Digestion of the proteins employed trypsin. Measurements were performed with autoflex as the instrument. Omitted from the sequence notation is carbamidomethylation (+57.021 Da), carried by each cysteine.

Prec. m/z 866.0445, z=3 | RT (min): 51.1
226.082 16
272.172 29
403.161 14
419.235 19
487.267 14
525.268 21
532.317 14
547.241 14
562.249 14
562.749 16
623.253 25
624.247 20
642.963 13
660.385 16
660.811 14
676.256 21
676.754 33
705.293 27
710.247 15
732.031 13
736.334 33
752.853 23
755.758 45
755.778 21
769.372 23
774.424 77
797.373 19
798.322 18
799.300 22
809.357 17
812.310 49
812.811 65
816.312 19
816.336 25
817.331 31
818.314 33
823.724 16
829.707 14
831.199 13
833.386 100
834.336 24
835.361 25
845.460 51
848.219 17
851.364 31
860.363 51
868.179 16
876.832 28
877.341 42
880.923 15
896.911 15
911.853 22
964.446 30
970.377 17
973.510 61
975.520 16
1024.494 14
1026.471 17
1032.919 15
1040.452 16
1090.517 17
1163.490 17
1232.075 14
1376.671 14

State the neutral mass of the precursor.
2595.112 Da, obtained as 3 × (m/z − 1.00728).

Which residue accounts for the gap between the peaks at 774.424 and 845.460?
That is a gap of 71.036, so it matches alanine (A) (residue mass 71.037).

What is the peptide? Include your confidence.
[Acetyl]-MDEETRHS[Phospho]LECIQANQIFPR (high, 90%); [Acetyl]-MDEET[Phospho]RHSLECIQANQIFPR (very low, 10%)

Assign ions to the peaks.
y2+: 272.172
internal LEC: 403.161
y3+: 419.235
y8++: 487.267
y4+: 532.317
b9-H3PO4++: 562.249
b9-H3PO4++ 13C: 562.749
y5+: 660.385
b11++: 755.778
y6+: 774.424
b12++: 812.310
b12++ 13C: 812.811
prec-H3PO4+++: 833.386
y7+: 845.460
prec-NH3+++: 860.363
y14++: 896.911
b14++: 911.853
y8+: 973.510
b16++: 1032.919
b17-H3PO4++: 1040.452

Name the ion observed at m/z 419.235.
m/z 419.235 is assigned as y3+, that is, the last 3 residues (FPR), charge 1+.

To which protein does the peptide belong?
Phosphatidylinositol-3,5-bisphosphate 3-phosphatase MTMR3 (MTMR3, Q13615), residues 1 to 20.

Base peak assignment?
That's prec-H3PO4+++ at m/z 833.386, in other words the whole peptide after loss of phosphoric acid.